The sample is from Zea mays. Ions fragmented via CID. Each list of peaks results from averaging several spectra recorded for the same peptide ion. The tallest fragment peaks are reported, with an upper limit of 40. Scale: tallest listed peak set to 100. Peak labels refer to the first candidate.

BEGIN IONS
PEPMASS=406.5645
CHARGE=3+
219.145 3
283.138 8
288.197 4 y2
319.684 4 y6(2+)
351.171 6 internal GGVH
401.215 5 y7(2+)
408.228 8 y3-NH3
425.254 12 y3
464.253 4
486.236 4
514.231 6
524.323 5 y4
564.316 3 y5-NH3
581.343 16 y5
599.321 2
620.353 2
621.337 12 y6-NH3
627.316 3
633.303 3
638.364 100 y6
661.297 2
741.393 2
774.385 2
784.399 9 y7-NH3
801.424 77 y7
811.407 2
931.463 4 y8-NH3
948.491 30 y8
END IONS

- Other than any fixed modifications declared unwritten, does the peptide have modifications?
  Modifications to report: none.

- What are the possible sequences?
  #1 VAVFYGGVHIR - 99%